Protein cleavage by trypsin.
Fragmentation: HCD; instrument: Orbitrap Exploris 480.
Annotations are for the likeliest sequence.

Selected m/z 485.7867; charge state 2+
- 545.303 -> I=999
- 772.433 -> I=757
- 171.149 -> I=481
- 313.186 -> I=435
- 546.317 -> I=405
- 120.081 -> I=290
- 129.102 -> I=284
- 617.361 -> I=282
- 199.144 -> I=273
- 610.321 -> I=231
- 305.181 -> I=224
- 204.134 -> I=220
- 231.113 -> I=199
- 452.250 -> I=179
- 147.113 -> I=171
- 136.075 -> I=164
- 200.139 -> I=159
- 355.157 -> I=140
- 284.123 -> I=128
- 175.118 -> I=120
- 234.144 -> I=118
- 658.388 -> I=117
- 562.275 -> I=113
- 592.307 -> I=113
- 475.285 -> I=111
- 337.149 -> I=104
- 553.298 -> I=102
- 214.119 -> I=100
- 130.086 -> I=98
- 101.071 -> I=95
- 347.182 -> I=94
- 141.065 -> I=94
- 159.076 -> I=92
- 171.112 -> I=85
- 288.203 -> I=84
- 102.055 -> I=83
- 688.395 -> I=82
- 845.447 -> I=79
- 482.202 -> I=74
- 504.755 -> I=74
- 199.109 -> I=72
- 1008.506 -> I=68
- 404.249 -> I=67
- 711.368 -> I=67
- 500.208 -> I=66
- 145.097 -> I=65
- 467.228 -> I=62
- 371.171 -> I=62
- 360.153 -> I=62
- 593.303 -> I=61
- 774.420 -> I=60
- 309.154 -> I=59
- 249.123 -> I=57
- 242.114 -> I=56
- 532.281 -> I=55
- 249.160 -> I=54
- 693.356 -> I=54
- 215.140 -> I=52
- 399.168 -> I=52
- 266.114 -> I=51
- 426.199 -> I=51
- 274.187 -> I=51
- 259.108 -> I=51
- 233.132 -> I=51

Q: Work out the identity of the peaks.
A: 171.149 a2, 175.118 y1, 199.144 b2, 274.187 y2, 313.186 b3, 545.303 y5, 658.388 y6, 772.433 y7

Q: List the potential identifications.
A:
#1 VVNIPSSVR - 99%

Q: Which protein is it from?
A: GDP-perosamine synthase (GKD67_22225, A0A7K0H145, Parabacteroides distasonis), residues 373 to 381; the same sequence is also encoded elsewhere (other genes: 6).

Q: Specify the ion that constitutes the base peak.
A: The peak at m/z 545.303 is assigned to y5, which represents the last 5 residues (PSSVR), charge 1+.

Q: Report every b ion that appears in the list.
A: b2 and b3.

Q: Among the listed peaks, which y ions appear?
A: y1, y2, y5, y6 and y7.